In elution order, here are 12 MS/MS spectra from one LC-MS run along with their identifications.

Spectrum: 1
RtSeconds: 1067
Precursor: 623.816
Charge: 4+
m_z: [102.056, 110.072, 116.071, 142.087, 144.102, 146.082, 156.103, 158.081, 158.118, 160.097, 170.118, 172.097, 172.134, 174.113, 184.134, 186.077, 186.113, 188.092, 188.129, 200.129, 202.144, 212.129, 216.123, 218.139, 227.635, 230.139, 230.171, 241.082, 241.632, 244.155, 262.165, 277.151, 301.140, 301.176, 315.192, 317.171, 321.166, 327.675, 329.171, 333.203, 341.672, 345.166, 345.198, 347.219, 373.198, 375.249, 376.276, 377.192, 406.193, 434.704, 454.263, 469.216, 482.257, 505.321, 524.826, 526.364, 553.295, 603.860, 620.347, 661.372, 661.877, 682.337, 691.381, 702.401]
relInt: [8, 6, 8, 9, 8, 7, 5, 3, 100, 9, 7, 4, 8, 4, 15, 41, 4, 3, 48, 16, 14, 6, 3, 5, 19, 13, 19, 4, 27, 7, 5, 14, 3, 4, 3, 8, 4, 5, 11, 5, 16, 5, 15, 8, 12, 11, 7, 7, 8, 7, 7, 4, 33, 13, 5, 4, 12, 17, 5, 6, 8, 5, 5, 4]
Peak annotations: 376.276 [y1 +K[TMT6plex]], 505.321 [y2 +E], 620.347 [y3 +D], 691.381 [y4 +A], 524.826 [y5²⁺ +K[TMT6plex]], 603.860 [y7²⁺ +GT], 661.372 [y8²⁺ +D], 345.198 [b1 +[TMT6plex]-D], 482.257 [b2 +H], 241.632 [b2²⁺], 553.295 [b3 +A], 277.151 [b3²⁺], 682.337 [b4 +E], 341.672 [b4²⁺], 406.193 [b5²⁺ +E], 434.704 [b6²⁺ +G], 244.155 [y2-H2O²⁺], 469.216 [b7-H2O²⁺], 454.263 [a2], 102.056 [immonium E], 110.072 [immonium H], 230.171 [tag ion], 661.877 [y8²⁺+i]
Peptide candidates:
- [TMT6plex]-DHAEEGSSEDGTK[TMT6plex]ADEK[TMT6plex] (confident)
Intensity explained: 35%

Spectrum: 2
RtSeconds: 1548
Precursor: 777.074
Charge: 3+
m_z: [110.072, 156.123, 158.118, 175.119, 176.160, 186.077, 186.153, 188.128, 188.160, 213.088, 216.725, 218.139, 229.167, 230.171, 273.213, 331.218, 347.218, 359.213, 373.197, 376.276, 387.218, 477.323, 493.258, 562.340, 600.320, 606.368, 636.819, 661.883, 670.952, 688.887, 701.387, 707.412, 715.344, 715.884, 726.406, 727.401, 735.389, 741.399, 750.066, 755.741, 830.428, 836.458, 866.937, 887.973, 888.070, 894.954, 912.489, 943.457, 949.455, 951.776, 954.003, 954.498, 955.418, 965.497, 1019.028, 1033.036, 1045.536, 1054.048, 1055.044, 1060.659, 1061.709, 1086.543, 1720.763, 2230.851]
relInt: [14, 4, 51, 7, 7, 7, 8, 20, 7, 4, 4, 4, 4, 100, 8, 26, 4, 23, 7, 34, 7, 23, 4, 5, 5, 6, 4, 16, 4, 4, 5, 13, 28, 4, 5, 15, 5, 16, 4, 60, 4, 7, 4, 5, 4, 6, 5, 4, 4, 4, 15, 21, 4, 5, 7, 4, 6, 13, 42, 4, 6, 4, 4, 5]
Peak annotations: 376.276 [y1 +K[TMT6plex]], 477.323 [y2 +T], 606.368 [y3 +E], 707.412 [y4 +T], 836.458 [y5 +E], 965.497 [y6 +E], 661.883 [y7²⁺ +K[TMT6plex]], 726.406 [y8²⁺ +E], 912.489 [y12²⁺], 359.213 [b1 +[TMT6plex]-E], 600.320 [b4-CH4SO], 715.344 [b5-CH4SO], 943.457 [b7-CH4SO], 331.218 [a1], 755.741 [p-CH4SO³⁺], 230.171 [tag ion]
Peptide candidates:
- [TMT6plex]-EM[Oxidation]GTDVEK[TMT6plex]EETETK[TMT6plex] (confident)
Intensity explained: 47%

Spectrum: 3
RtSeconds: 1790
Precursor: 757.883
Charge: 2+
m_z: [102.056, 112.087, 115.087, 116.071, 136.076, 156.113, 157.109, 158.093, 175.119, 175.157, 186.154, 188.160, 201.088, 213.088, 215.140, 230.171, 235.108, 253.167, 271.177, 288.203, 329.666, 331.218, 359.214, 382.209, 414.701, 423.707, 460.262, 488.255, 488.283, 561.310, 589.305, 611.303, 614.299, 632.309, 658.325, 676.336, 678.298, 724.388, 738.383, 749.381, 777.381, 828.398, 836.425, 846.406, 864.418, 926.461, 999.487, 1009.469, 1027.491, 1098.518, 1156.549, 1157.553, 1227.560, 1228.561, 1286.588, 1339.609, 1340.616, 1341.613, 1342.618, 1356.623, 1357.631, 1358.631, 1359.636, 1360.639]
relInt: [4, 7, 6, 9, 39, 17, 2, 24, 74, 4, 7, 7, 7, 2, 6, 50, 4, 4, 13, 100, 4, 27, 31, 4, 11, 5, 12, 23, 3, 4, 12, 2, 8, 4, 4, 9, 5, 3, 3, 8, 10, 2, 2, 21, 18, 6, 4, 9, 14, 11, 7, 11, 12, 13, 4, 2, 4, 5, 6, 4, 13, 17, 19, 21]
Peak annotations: 175.119 [y1 +R], 288.203 [y2 +L], 488.283 [y4 +AE], 738.383 [y6 +SY], 926.461 [y8 +ST], 1156.549 [y10 +ET], 359.214 [b1 +[TMT6plex]-E], 488.255 [b2 +E], 589.305 [b3 +T], 676.336 [b4 +S], 777.381 [b5 +T], 864.418 [b6 +S], 1098.518 [b8 +YA], 1227.560 [b9 +E], 157.109 [y1-H2O], 158.093 [y1-NH3], 271.177 [y2-NH3], 658.325 [b4-H2O], 846.406 [b6-H2O], 1009.469 [b7-H2O], 331.218 [a1], 460.262 [a2], 561.310 [a3], 836.425 [a6], 201.088 [int AE], 235.108 [int YA], 102.056 [immonium E], 112.087 [immonium R-NH3], 136.076 [immonium Y], 230.171 [tag ion], 1228.561 [b9+i]
Peptide candidates:
- [TMT6plex]-EETSTSYAELR (confident)
Intensity explained: 70%

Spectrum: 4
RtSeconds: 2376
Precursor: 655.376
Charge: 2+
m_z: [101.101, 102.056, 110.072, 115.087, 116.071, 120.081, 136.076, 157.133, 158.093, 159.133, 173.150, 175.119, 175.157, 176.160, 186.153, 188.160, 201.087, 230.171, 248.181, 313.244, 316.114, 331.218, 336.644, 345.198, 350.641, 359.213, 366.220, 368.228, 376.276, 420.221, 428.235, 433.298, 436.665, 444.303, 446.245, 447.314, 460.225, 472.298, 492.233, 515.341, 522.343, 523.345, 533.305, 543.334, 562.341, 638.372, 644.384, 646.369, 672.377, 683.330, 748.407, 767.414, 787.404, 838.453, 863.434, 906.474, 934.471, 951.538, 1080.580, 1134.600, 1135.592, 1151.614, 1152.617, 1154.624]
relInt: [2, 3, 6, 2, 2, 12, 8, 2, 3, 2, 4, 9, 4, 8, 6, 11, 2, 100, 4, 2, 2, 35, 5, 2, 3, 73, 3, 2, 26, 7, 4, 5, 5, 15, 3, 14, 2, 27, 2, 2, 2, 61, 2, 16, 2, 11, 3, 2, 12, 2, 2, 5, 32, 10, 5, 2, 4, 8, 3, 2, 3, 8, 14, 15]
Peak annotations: 376.276 [y1 +K[TMT6plex]], 447.314 [y2 +A], 562.341 [y3 +D], 838.453 [y5 +FE], 951.538 [y6 +I], 359.213 [b1 +[TMT6plex]-E], 472.298 [b2 +I], 748.407 [b4 +FE], 863.434 [b5 +D], 934.471 [b6 +A], 331.218 [a1], 444.303 [a2], 906.474 [a6], 646.369 [p-H2O²⁺], 316.114 [int EDA], 102.056 [immonium E], 120.081 [immonium F], 230.171 [tag ion]
Peptide candidates:
- [TMT6plex]-EIFEDAK[TMT6plex] (probable)
Intensity explained: 52%

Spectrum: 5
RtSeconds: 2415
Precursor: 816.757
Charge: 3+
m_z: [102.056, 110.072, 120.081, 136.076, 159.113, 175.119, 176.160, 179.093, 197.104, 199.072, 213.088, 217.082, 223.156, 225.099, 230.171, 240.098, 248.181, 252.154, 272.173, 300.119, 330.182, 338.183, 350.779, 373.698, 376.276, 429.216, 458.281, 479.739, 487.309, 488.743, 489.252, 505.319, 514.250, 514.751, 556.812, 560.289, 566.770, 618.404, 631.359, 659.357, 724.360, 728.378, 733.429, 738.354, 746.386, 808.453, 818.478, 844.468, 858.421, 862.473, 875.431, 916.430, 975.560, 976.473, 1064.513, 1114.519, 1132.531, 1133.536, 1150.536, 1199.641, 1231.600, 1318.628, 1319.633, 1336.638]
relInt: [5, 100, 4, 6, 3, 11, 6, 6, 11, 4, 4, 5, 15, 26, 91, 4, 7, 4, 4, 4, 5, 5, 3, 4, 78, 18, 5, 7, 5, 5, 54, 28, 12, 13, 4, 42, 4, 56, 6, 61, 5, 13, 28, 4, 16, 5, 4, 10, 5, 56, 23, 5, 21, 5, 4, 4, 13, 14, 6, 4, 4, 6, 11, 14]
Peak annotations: 376.276 [y1 +K[TMT6plex]], 505.319 [y2 +E], 618.404 [y3 +L], 733.429 [y4 +D], 862.473 [y5 +E], 975.560 [y6 +I], 556.812 [y7²⁺ +H], 1199.641 [y8 +S], 489.252 [b3 +[TMT6plex]-GSD], 560.289 [b4 +A], 659.357 [b5 +V], 746.386 [b6 +S], 875.431 [b7 +E], 976.473 [b8 +T], 1150.536 [b10 +SS], 1336.638 [b12 +VS], 858.421 [b15²⁺ +HIE], 487.309 [y2-H2O], 844.468 [y5-H2O], 728.378 [b6-H2O], 1132.531 [b10-H2O], 1231.600 [b11-H2O], 1318.628 [b12-H2O], 631.359 [a5], 197.104 [int SH-CO], 199.072 [int SE-H2O], 217.082 [int SE], 225.099 [int SH], 338.183 [int SHI], 102.056 [immonium E], 110.072 [immonium H], 230.171 [tag ion], 1133.536 [b10-H2O+i]
Peptide candidates:
- [TMT6plex]-GSDAVSETSSVSHIEDLEK[TMT6plex] (confident)
Intensity explained: 80%

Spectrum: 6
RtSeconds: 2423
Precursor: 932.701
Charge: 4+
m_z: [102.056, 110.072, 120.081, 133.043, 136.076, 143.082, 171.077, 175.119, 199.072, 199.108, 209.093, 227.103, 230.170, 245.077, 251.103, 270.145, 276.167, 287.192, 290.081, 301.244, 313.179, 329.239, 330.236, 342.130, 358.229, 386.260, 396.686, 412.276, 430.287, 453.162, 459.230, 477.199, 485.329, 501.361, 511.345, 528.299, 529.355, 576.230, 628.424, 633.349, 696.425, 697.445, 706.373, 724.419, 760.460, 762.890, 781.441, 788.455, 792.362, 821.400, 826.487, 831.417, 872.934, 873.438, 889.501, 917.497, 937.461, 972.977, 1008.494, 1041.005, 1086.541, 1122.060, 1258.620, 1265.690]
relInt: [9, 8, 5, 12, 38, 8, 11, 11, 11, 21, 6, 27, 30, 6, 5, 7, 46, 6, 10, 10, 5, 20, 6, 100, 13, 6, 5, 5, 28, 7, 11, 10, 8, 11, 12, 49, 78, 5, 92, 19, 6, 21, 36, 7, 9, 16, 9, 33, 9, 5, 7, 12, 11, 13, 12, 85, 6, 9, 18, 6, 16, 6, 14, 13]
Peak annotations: 175.119 [y1 +R], 276.167 [y2 +T], 706.373 [y6], 821.400 [y7 +D], 1265.690 [y9 +SK[TMT6plex]], 633.349 [y9²⁺], 762.890 [y12²⁺ +GSD], 831.417 [y13²⁺ +H], 329.239 [b1 +[TMT6plex]-V], 430.287 [b2 +T], 529.355 [b3 +V], 628.424 [b4 +V], 788.455 [b5 +C[Carbamidomethyl]], 917.497 [b6 +E], 1258.620 [b9 +PED], 412.276 [b2-H2O], 511.345 [b3-H2O], 301.244 [a1], 501.361 [a3], 760.460 [a5], 889.501 [a6], 143.082 [int AA], 199.108 [int EP-CO], 209.093 [int EP-H2O], 227.103 [int EP], 245.077 [int ED], 290.081 [int C[Carbamidomethyl]E], 342.130 [int PED], 576.230 [int PEDYA], 102.056 [immonium E], 110.072 [immonium H], 133.043 [immonium C(cam)], 136.076 [immonium Y], 230.170 [tag ion]
Peptide candidates:
- [TMT6plex]-VTVVC[Carbamidomethyl]EPEDYAGVAAEM[Oxidation]HGSDSK[TMT6plex]DTSLETR (probable)
Intensity explained: 73%

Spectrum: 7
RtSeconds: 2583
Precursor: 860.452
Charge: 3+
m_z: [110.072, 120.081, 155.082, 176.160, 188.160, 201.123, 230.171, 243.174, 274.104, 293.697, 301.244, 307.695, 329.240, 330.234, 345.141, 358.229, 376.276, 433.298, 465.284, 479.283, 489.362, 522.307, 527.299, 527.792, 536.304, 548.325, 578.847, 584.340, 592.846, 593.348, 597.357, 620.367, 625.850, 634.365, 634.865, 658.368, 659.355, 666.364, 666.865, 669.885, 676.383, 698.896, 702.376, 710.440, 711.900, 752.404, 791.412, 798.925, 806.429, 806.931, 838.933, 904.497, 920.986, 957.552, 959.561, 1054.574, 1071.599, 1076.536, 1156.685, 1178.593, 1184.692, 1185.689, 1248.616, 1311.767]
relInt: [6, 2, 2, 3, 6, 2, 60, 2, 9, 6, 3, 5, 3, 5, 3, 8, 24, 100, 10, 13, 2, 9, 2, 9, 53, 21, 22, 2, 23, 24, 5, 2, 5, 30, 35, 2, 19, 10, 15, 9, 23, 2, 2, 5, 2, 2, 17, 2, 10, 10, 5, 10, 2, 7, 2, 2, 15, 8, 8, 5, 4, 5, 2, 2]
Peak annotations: 376.276 [y1 +K[TMT6plex]], 433.298 [y2 +G], 548.325 [y3 +D], 676.383 [y4 +Q], 791.412 [y5 +D], 904.497 [y6 +L], 1076.536 [y8 +GD], 329.240 [b1 +[TMT6plex]-V], 243.174 [b2²⁺ +R], 307.695 [b3²⁺ +E], 957.552 [b6 +ITE], 479.283 [b6²⁺], 1071.599 [b7 +N], 536.304 [b7²⁺], 1184.692 [b8 +L], 592.846 [b8²⁺], 666.364 [b9²⁺ +M[Oxidation]], 752.404 [b11²⁺ +AT], 658.368 [y4-H2O], 659.355 [y4-NH3], 597.357 [b3-NH3], 710.440 [b4-NH3], 1054.574 [b7-NH3], 527.299 [b7-H2O²⁺], 527.792 [b7-NH3²⁺], 301.244 [a1], 1156.685 [a8], 274.104 [int TGD], 345.141 [int TEN], 230.171 [tag ion], 593.348 [b8²⁺+i], 666.865 [b9²⁺+i]
Peptide candidates:
- [TMT6plex]-VREITENLM[Oxidation]ATGDLDQDGK[TMT6plex] (confident)
Intensity explained: 70%

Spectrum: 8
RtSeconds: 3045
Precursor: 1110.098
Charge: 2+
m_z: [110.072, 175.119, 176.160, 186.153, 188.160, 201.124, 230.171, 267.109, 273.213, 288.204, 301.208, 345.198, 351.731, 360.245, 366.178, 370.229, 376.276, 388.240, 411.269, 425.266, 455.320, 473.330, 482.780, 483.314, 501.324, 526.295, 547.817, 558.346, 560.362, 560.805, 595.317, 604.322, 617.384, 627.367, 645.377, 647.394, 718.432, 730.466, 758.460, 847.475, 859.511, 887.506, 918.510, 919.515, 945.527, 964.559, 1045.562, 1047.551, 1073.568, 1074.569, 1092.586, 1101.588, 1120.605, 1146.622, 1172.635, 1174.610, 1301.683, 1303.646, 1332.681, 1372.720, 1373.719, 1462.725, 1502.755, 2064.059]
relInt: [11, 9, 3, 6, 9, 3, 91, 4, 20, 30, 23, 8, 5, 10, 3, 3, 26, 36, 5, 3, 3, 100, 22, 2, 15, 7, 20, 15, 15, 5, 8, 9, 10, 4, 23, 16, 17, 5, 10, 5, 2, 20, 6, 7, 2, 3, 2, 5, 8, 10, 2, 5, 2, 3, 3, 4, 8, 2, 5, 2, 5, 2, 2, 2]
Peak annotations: 376.276 [y1 +K[TMT6plex]], 473.330 [y2 +P], 560.362 [y3 +S], 647.394 [y4 +S], 718.432 [y5 +A], 847.475 [y6 +E], 918.510 [y7 +A], 1047.551 [y8 +E], 1146.622 [y9 +V], 1332.681 [y11 +GE], 301.208 [b1 +[TMT6plex]-A], 388.240 [b2 +S], 501.324 [b3 +L], 558.346 [b4 +G], 645.377 [b5 +S], 758.460 [b6 +L], 887.506 [b7 +E], 1073.568 [b9 +GE], 1172.635 [b10 +V], 1301.683 [b11 +E], 1372.720 [b12 +A], 455.320 [y2-H2O], 370.229 [b2-H2O], 483.314 [b3-H2O], 627.367 [b5-H2O], 273.213 [a1], 360.245 [a2], 617.384 [a5], 730.466 [a6], 859.511 [a7], 1101.588 [p-NH3²⁺], 201.124 [int SL], 230.171 [tag ion], 919.515 [y7+i], 1074.569 [b9+i]
Peptide candidates:
- [TMT6plex]-ASLGSLEGEVEAEASSPK[TMT6plex] (confident)
Intensity explained: 73%

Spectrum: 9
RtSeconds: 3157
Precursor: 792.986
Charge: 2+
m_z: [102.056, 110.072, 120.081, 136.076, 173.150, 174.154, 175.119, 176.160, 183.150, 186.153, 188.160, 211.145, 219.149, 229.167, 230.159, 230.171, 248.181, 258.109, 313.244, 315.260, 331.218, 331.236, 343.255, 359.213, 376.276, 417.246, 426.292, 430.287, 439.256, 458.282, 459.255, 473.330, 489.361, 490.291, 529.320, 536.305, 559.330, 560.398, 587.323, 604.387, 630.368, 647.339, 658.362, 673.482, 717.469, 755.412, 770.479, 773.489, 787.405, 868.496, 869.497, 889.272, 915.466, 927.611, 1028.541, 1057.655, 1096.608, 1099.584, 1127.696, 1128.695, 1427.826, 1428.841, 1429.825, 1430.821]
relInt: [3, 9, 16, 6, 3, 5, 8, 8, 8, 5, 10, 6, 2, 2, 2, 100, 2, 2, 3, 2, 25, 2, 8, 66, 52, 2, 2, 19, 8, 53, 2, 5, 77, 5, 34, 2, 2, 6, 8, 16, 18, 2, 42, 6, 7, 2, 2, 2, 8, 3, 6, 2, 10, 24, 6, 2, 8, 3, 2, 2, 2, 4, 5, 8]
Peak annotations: 376.276 [y1 +K[TMT6plex]], 489.361 [y2 +L], 604.387 [y3 +D], 717.469 [y4 +L], 927.611 [y6 +PL], 1127.696 [y8 +AE], 359.213 [b1 +[TMT6plex]-E], 458.282 [b2 +V], 529.320 [b3 +A], 658.362 [b4 +E], 755.412 [b5 +P], 868.496 [b6 +L], 1096.608 [b8 +LD], 331.218 [a1], 430.287 [a2], 630.368 [a4], 183.150 [int PL-CO], 211.145 [int PL], 439.256 [int PLLD], 102.056 [immonium E], 230.171 [tag ion], 1128.695 [y8+i]
Peptide candidates:
- [TMT6plex]-EVAEPLLDLK[TMT6plex] (confident)
Intensity explained: 75%

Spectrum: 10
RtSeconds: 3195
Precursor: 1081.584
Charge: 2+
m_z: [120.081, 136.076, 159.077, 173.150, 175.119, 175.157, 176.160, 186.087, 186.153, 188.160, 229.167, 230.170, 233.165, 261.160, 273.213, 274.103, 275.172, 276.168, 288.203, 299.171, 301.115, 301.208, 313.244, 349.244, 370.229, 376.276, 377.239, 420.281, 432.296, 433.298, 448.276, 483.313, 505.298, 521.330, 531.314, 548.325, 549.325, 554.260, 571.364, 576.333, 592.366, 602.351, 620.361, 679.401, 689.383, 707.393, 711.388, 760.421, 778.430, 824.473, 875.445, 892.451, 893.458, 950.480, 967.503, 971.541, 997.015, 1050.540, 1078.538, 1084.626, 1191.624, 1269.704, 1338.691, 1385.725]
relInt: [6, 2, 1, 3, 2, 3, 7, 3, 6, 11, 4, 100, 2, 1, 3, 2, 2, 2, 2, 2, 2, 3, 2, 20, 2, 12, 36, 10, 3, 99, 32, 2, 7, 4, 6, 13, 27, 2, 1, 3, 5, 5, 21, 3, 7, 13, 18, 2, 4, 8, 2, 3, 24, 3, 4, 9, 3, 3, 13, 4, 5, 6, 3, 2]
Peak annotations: 376.276 [y1 +K[TMT6plex]], 433.298 [y2 +G], 548.325 [y3 +D], 711.388 [y4 +Y], 824.473 [y5 +I], 971.541 [y6 +F], 1084.626 [y7 +I], 1269.704 [y9 +GQ], 377.239 [b1 +[TMT6plex]-F], 448.276 [b2 +A], 549.325 [b3 +T], 620.361 [b4 +A], 707.393 [b5 +S], 778.430 [b6 +A], 893.458 [b7 +D], 950.480 [b8 +G], 1078.538 [b9 +Q], 1191.624 [b10 +I], 1338.691 [b11 +F], 531.314 [b3-H2O], 602.351 [b4-H2O], 689.383 [b5-H2O], 760.421 [b6-H2O], 875.445 [b7-H2O], 349.244 [a1], 420.281 [a2], 521.330 [a3], 592.366 [a4], 679.401 [a5], 1050.540 [a9], 159.077 [int AS], 186.087 [int GQ], 233.165 [int IF-CO], 261.160 [int IF], 274.103 [int SAD], 299.171 [int GQI], 301.115 [int DGQ], 120.081 [immonium F], 136.076 [immonium Y], 230.170 [tag ion]
Peptide candidates:
- [TMT6plex]-FATASADGQIFIYDGK[TMT6plex] (confident)
Intensity explained: 87%

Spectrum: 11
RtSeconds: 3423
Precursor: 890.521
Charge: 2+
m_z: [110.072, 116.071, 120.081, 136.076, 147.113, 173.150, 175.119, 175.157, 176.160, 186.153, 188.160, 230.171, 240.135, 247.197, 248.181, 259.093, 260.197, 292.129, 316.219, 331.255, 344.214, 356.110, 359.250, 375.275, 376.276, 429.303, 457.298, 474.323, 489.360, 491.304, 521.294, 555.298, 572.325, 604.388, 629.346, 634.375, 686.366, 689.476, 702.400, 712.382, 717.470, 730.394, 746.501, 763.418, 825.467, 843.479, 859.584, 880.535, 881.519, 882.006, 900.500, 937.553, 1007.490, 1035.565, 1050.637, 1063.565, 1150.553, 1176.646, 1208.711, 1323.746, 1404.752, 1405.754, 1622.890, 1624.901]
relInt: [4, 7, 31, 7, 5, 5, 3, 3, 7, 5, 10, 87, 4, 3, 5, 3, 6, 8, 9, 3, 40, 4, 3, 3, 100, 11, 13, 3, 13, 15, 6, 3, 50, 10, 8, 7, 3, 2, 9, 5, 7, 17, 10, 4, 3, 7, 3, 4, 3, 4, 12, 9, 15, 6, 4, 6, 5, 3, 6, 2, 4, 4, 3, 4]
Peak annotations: 376.276 [y1 +K[TMT6plex]], 491.304 [y2 +D], 604.388 [y3 +L], 717.470 [y4 +L], 880.535 [y5 +Y], 937.553 [y6 +G], 1050.637 [y7 +L], 1208.711 [y9 +GT], 1323.746 [y10 +D], 344.214 [b1 +[TMT6plex]-N], 457.298 [b2 +L], 572.325 [b3 +D], 629.346 [b4 +G], 730.394 [b5 +T], 843.479 [b6 +L], 900.500 [b7 +G], 1063.565 [b8 +Y], 1176.646 [b9 +L], 1404.752 [b11 +LD], 359.250 [y1-NH3], 555.298 [b3-NH3], 712.382 [b5-H2O], 825.467 [b6-H2O], 316.219 [a1], 429.303 [a2], 702.400 [a5], 1035.565 [a8], 881.519 [p-H2O²⁺], 882.006 [p-NH3²⁺], 136.076 [immonium Y], 230.171 [tag ion], 1405.754 [b11+i]
Peptide candidates:
- [TMT6plex]-NLDGTLGYLLDK[TMT6plex] (confident)
Intensity explained: 71%

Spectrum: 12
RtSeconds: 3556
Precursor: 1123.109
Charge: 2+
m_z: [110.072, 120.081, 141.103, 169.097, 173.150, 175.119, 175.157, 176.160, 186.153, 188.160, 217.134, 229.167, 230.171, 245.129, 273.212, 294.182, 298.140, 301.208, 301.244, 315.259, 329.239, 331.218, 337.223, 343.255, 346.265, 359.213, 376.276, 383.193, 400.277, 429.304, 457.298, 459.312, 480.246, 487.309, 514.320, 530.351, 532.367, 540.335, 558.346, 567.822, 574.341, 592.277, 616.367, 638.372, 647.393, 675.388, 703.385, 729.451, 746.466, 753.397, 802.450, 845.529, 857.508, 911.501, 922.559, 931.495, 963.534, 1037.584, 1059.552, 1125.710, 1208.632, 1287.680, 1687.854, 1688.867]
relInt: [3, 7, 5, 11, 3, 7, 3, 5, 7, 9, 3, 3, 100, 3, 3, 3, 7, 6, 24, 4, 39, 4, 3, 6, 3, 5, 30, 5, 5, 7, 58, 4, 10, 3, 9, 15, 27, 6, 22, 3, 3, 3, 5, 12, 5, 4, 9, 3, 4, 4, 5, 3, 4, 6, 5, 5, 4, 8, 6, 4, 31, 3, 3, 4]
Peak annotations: 175.119 [y1 +R], 911.501 [y7], 1208.632 [y10 +PAE], 329.239 [b1 +[TMT6plex]-V], 457.298 [b2 +Q], 558.346 [b3 +T], 922.559 [b7], 1037.584 [b8 +D], 540.335 [b3-H2O], 638.372 [b4-NH3], 301.244 [a1], 429.304 [a2], 530.351 [a3], 141.103 [int PA-CO], 169.097 [int PA], 298.140 [int PAE], 383.193 [int PAVD], 480.246 [int PPAVD], 592.277 [int PAEFF], 120.081 [immonium F], 230.171 [tag ion]
Peptide candidates:
- [TMT6plex]-VQTPPAVDPAEFFVLTER (probable)
Intensity explained: 62%

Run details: Source organism: Mus musculus. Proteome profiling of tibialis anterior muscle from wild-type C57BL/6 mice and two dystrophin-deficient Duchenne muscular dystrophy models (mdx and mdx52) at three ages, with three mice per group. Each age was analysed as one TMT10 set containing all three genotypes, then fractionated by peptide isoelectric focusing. The proteins had been digested by trypsin. Fragmentation: HCD; instrument: Q Exactive.